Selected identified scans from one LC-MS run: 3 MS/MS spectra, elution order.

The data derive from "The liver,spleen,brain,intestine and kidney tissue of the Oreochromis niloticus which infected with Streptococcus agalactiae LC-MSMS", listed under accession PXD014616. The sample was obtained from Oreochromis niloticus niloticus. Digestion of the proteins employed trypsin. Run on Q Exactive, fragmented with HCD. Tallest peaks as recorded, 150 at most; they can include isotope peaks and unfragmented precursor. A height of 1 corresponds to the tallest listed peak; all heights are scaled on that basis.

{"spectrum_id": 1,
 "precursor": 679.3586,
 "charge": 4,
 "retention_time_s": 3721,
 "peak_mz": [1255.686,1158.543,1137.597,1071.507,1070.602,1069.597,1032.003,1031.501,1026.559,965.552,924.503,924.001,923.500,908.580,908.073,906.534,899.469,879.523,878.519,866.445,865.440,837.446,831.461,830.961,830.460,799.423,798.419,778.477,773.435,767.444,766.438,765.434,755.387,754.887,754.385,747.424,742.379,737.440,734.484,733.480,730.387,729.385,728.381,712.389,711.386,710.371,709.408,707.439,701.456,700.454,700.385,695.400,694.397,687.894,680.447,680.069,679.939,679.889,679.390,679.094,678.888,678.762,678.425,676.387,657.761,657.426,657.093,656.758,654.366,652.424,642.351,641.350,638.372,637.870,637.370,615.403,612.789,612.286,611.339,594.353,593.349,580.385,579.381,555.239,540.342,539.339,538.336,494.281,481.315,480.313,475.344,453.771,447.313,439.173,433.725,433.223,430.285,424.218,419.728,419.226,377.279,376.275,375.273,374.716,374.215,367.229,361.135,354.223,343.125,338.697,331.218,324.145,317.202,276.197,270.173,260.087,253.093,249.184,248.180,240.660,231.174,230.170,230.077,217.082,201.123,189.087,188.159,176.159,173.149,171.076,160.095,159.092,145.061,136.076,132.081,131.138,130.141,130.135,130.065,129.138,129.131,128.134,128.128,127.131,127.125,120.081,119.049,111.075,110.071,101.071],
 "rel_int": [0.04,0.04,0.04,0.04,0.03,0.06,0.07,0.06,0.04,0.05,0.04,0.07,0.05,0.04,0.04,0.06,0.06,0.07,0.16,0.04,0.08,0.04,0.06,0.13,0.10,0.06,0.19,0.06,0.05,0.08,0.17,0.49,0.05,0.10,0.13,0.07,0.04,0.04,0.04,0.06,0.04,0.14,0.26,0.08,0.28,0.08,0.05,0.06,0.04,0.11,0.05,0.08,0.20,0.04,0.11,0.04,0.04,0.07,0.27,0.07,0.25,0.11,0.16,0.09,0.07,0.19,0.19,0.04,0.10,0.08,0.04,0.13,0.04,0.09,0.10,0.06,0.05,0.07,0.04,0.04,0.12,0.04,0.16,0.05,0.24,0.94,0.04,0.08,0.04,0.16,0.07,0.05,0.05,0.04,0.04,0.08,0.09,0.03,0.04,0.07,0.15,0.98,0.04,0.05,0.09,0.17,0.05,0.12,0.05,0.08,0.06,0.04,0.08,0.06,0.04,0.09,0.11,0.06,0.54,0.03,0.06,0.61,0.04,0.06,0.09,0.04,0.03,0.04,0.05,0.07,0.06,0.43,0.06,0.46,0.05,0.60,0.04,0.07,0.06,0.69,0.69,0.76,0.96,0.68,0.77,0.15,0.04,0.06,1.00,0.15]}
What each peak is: y1 376.275 | y2 539.339 | y2^2 270.173 | y3 652.424 | b1 367.229 | b2 480.313 | b2^2 240.660 | b3 579.381 | b4 707.439 | b4^2 354.223 | b5 778.477 | b6 906.534 | b6^2 453.771 | b7 1069.597 | b8 1255.686 | b10^2 754.385 | b15^2 1031.501 | int ND 230.077 | int HD 253.093 | int WH 324.145 | int WHD 439.173 | int PLNDD 555.239 | Imm-Q 101.071 | Imm-H 110.071 | Imm-Y 136.076 | Imm-W 159.092 | tag ion 230.170 | reporter ion 127.125 | reporter ion 127.131 | reporter ion 128.128 | reporter ion 128.134 | reporter ion 129.131 | reporter ion 129.138 | reporter ion 130.135 | reporter ion 130.141 | reporter ion 131.138 | Imm-H 13C 111.075 | Imm-W 13C 160.095 | tag ion 13C 231.174 | y1 13C 377.279 | b2 13C 481.315 | y2 13C 540.342 | b3 13C 580.385 | b10^2 13C 754.887 | b10^2 13C2 755.387 | b15^2 13C 1032.003 | b7 13C 1070.602
Suggested sequence: (tmt)-HLVQAQYWHDPLNDDLYK(tmt) isolated at M+1 [0.98]
Modified residues: a TMT 6/10/11-plex tag on the N-terminus and a TMT 6/10/11-plex tag on K18
Elemental formula: C120[13C]8H187N29[15N]2O34
Calculated mass: 2712.4066 Da
Backbone bonds with an ion: 12 of 17
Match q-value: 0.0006

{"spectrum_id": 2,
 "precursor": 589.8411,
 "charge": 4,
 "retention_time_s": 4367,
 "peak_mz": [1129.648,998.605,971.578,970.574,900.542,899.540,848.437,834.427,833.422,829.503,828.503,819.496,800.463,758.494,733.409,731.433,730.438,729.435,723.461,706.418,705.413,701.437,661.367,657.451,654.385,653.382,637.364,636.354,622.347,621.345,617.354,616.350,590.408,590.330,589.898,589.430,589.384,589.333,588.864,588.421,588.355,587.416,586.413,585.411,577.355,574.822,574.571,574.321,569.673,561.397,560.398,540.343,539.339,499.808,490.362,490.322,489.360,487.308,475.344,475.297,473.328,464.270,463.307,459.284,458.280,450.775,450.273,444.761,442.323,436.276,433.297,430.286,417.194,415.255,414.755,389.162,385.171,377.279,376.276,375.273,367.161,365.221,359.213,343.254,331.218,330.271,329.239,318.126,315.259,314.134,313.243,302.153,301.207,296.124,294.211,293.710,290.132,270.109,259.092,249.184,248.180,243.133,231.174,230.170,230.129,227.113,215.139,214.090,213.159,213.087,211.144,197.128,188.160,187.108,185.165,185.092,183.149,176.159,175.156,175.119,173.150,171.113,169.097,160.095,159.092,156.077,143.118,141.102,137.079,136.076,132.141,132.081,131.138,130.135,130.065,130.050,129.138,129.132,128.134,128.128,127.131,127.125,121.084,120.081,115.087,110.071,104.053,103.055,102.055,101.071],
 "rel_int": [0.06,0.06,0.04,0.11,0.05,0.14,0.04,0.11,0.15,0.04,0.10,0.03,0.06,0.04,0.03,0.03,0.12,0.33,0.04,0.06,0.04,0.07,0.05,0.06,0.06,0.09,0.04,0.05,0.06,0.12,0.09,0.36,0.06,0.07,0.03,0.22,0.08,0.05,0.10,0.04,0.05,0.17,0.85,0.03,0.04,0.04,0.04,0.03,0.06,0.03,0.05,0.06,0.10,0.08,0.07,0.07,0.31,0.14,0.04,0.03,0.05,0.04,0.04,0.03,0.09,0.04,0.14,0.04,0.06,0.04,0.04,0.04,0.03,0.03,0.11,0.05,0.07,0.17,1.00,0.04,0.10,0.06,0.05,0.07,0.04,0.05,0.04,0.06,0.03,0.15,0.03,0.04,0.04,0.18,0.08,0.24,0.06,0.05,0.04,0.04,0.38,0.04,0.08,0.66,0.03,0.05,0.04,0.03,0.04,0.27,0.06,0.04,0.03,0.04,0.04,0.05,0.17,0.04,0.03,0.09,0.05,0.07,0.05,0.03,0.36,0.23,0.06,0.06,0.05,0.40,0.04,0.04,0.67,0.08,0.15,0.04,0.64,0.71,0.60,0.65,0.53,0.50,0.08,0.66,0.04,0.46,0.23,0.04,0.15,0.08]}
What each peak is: y1 376.276 | y2 489.360 | y3 586.413 | y3^2 293.710 | y4 657.451 | y5 758.494 | y7 970.574 | b2 487.308 | b3 616.350 | b4 729.435 | b4^2 365.221 | b5 828.503 | b5^2 414.755 | b6 899.540 | b6^2 450.273 | b7 998.605 | b7^2 499.808 | b8 1129.648 | b11-H2O^2 733.409 | a1 330.271 | a4 701.437 | int AP-CO 141.102 | int VA-CO 143.118 | int AP 169.097 | int VA 171.113 | int PI-CO 183.149 | int PD-CO 185.092 | int LV-CO 185.165 | int PI 211.144 | int PD 213.087 | int LV 213.159 | int EL-CO 215.139 | int EL 243.133 | int EE 259.092 | int MW-CO 290.132 | int PDT-H2O 296.124 | int AVM 302.153 | int PDT 314.134 | int MW 318.126 | int APDT 385.171 | int MWA 389.162 | int VMW 417.194 | Imm-E 102.055 | Imm-M 104.053 | Imm-W 159.092 | tag ion 230.170 | reporter ion 127.125 | reporter ion 127.131 | reporter ion 128.128 | reporter ion 128.134 | reporter ion 129.132 | reporter ion 129.138 | reporter ion 130.135 | reporter ion 131.138 | reporter ion 13C 132.141 | Imm-W 13C 160.095 | int PD 13C 214.090 | tag ion 13C 231.174 | y3^2 13C 294.211 | y1 13C 377.279 | b5^2 13C 415.255 | b6^2 13C 450.775 | y2 13C 490.362 | y3 13C 587.416 | y3 13C2 588.421 | b3 13C 617.354 | b4 13C 730.438 | b5 13C 829.503 | b6 13C 900.542 | y7 13C 971.578
Suggested sequence: K(tmt)EELVAVMWAPDTAPIK(tmt) [0.98]
Modified residues: a TMT 6/10/11-plex tag on K1 and a TMT 6/10/11-plex tag on K17
Elemental formula: C103[13C]8H180N22[15N]2O29S
Calculated mass: 2355.3278 Da
Backbone bonds with an ion: 13 of 16
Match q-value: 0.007

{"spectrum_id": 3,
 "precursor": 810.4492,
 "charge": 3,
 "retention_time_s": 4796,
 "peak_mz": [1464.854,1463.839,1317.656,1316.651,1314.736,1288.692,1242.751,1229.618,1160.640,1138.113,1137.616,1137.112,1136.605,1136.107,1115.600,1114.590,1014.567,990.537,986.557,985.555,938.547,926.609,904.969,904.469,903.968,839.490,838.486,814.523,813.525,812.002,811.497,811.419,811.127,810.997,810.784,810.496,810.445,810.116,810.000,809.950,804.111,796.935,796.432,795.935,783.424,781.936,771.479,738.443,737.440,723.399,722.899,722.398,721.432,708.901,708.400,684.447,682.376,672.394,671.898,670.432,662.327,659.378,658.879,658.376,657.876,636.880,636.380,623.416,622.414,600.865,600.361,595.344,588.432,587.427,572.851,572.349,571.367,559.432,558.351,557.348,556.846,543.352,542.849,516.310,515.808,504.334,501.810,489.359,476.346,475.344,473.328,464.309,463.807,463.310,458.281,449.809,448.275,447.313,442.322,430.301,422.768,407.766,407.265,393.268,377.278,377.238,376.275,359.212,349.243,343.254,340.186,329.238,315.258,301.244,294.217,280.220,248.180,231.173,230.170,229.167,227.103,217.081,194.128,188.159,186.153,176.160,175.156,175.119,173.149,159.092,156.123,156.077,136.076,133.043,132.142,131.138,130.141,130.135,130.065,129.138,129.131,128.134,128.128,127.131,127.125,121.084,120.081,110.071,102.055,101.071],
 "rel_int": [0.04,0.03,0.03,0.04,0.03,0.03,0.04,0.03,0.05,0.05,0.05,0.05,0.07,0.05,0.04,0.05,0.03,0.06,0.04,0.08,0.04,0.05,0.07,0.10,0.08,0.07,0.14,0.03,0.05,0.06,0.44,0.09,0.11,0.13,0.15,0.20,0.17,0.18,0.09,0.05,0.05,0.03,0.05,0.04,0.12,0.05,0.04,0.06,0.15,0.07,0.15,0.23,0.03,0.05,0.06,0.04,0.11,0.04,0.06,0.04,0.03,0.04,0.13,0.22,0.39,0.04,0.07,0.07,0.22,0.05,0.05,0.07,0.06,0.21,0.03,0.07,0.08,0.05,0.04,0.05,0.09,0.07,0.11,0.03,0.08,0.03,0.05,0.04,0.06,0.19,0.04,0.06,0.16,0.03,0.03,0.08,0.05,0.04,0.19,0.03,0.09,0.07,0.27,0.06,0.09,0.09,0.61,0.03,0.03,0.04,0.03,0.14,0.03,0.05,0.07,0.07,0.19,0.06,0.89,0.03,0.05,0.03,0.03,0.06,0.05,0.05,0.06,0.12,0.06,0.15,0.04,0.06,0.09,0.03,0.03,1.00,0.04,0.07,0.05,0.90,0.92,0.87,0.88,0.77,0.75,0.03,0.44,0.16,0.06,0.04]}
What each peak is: y1 376.275 | y2 475.344 | y3 622.414 | y4 737.440 | y5 838.486 | y6 985.555 | y7 1114.590 | y8 1229.618 | y9 1316.651 | b1 587.427 | b1^2 294.217 | b3 813.525 | b3^2 407.265 | b4 926.609 | b4^2 463.807 | b5^2 556.846 | b6^2 600.361 | b7 1314.736 | b7^2 657.876 | b8^2 722.398 | b9^2 795.935 | b11^2 903.968 | a1 559.432 | parent-H2O^3 804.111 | parent^3 810.116 | int TD 217.081 | int PE 227.103 | int PEL 340.186 | Imm-E 102.055 | Imm-F 120.081 | Imm-W 159.092 | tag ion 230.170 | reporter ion 127.125 | reporter ion 127.131 | reporter ion 128.128 | reporter ion 128.134 | reporter ion 129.131 | reporter ion 129.138 | reporter ion 130.135 | reporter ion 130.141 | reporter ion 131.138 | Imm-F 13C 121.084 | reporter ion 13C 132.142 | tag ion 13C 231.173 | y1 13C 377.278 | b3^2 13C 407.766 | b4^2 13C 464.309 | y2 13C 476.346 | b5^2 13C 557.348 | b1 13C 588.432 | b6^2 13C 600.865 | y3 13C 623.416 | b7^2 13C 658.376 | b7^2 13C2 658.879 | b7^2 13C3 659.378 | b8^2 13C 722.899 | b8^2 13C2 723.399 | y4 13C 738.443 | b9^2 13C 796.432 | b9^2 13C2 796.935 | parent^3 13C 810.445 | parent^3 13C2 810.784 | b3 13C 814.523 | y5 13C 839.490 | b11^2 13C 904.469 | b11^2 13C2 904.969 | y6 13C 986.557 | y7 13C 1115.600 | y9 13C 1317.656
Suggested sequence: (tmt)-K(tmt)PELWSDEFTDFVK(tmt) isolated at M+1 [0.99]
Modified residues: a TMT 6/10/11-plex tag on the N-terminus, a TMT 6/10/11-plex tag on K1 and a TMT 6/10/11-plex tag on K14
Elemental formula: C106[13C]12H177N20[15N]3O31
Calculated mass: 2427.3294 Da
Backbone bonds with an ion: 12 of 13
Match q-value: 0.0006